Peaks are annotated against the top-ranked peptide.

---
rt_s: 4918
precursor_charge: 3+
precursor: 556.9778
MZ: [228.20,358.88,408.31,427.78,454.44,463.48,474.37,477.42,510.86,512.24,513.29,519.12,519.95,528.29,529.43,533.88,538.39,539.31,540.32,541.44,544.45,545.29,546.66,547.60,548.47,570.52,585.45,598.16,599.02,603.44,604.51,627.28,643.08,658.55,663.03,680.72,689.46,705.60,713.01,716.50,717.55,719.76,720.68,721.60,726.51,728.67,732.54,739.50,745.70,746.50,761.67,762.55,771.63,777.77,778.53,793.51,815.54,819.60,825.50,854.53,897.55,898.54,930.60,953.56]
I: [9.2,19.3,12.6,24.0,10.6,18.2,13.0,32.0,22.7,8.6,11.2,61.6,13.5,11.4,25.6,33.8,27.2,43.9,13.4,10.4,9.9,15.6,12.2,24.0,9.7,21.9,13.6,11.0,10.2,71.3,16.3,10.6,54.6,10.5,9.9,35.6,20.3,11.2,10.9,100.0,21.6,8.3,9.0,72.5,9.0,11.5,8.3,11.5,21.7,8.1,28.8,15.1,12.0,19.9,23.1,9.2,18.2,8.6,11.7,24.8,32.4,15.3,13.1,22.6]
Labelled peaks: {"474.37": "y4+", "603.44": "y5+", "716.50": "y6+", "815.54": "y7+", "408.31": "y7++", "930.60": "y8+", "721.60": "y12++", "228.20": "b2+", "739.50": "b6+", "854.53": "b7+", "427.78": "b7++", "953.56": "b8+", "477.42": "b8++", "533.88": "b9++", "705.60": "b12++", "604.51": "y5+ iso1", "717.55": "y6+ iso1"}
Plausible peptides:
* VKPEVWDVLEDVIK | high, 99%
Mods: none
Calculated mass: 1667.9134 Da
Bonds covered: 7 of 13
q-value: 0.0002

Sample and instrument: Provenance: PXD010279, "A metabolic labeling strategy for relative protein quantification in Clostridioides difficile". Sample source (organism): Clostridioides difficile 630. Conditions of this sample: strain: 630Δerm; material: cells; extract: cytosolic protein fraction; medium: brain heart infusion (BHI) complex medium; time: late exponential phase; internal standard: 15N-labelled cells grown on 15N-CDCM. Protein cleavage by trypsin. The spectra come from LTQ Orbitrap Velos, and fragmentation was by CID. Expect fragment mass errors of up to 0.5 m/z.